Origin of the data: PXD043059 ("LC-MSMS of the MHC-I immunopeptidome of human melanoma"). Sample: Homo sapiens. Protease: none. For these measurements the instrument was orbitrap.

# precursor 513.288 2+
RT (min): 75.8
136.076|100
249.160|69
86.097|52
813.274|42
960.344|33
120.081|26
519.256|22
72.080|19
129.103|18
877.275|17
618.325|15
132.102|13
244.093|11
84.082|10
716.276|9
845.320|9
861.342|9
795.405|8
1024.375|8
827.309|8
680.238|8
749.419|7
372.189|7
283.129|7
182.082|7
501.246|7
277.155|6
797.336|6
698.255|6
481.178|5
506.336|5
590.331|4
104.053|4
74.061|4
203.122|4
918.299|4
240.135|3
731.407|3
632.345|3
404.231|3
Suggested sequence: YIDQKFVL
Confidence: 0.95
PTMs: none | Molecular formula: C50H76N10O13 | Bond coverage: 4 of 7 | Residues whose order the peaks leave open: Y1-I2, D3-Q4, K5-F6
Assigned peaks:
136.076|100 imm Y
249.160|69 a_2
86.097|52 imm L/I
813.274|42 none
960.344|33 none
120.081|26 imm F
519.256|22 int DQKF
72.080|19 imm V
129.103|18 none
877.275|17 none
618.325|15 none
132.102|13 y_1
244.093|11 int DQ
84.082|10 imm K-NH3
716.276|9 none
845.320|9 none
861.342|9 none
795.405|8 b_6
1024.375|8 none
827.309|8 none
680.238|8 none
749.419|7 y_6
372.189|7 int DQK
283.129|7 none
182.082|7 none
501.246|7 none
277.155|6 b_2
797.336|6 none
698.255|6 none
481.178|5 none
506.336|5 y_4
590.331|4 none
104.053|4 none
74.061|4 none
203.122|4 none
918.299|4 none
240.135|3 none
731.407|3 y_6-H2O
632.345|3 none
404.231|3 int QKF